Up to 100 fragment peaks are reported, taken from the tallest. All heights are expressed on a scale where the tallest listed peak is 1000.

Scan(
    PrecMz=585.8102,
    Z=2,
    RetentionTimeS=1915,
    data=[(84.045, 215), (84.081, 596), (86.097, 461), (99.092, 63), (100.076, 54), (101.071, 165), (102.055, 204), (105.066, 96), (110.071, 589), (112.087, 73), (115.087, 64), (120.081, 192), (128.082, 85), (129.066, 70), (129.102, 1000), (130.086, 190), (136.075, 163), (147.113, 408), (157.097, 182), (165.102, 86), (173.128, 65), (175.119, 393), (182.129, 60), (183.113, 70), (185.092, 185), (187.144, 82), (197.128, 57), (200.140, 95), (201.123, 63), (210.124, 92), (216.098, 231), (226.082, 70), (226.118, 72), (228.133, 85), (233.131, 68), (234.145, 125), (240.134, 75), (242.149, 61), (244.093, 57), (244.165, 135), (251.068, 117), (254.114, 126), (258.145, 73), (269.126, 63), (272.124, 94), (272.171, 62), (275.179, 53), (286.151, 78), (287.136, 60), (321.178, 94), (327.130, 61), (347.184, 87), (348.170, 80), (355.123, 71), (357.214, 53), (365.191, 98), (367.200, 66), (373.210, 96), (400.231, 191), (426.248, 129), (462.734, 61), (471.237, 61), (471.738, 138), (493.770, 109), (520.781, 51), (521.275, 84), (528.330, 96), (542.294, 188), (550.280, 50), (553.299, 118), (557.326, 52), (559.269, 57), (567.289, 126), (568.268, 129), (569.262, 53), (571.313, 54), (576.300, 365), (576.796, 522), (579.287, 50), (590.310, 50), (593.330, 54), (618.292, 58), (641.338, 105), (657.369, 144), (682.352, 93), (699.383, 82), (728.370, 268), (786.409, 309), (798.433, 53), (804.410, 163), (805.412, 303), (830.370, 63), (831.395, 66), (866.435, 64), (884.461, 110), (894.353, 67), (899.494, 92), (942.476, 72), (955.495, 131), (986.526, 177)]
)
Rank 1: SPSIEEKPQR
ID confidence: 99%
Modifications: none
Calculated monoisotopic mass: 1169.6041 Da
Mass error: +1.5 ppm
Matched intensity: 34%
Bonds covered: 8 of 9
Protein: Sal-like protein 1 (SALL1, Q9NSC2)
Residues: 941-950
Species: Homo sapiens
Order not fixed by the main ion series: P8-Q9
Peak annotations: 84.045: Imm-E-H2O, 84.081: Imm-K-NH3, 86.097: Imm-L/I, 101.071: Imm-Q, 102.055: Imm-E, 112.087: Imm-R-NH3, 157.097: a2, 175.119: y1, 185.092: b2, 254.114: b3-H2O, 272.124: b3, 286.151: y2-NH3, 367.200: b4-H2O, 400.231: y3, 493.770: y8++, 528.330: y4, 542.294: y9++, 576.796: precursor-H2O++, 657.369: y5, 786.409: y6, 899.494: y7, 986.526: y8

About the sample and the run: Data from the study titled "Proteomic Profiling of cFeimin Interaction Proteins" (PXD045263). The sample originates from Homo sapiens. The study searches for proteins that bind cFeimin in human skeletal muscle cells. Flag-tagged cFeimin was overexpressed by adenoviral infection in HSkMC cells, pulled down with anti-Flag beads after 48 h of differentiation, and two SDS-PAGE gel regions were analysed by mass spectrometry. Experimental condition: strain: HSkMC; material: skeletal muscle cells; genotype: overexpression of Flag-tagged cFeimin; treatment: adenoviral infection; bait Flag-cFeimin; time: 48 h differentiation; extract: anti-Flag (DYKDDDK) agarose pull-down; fraction: gel region 75-150 kDa. The digesting enzyme was trypsin. Which instrument and fragmentation? Orbitrap Fusion and HCD.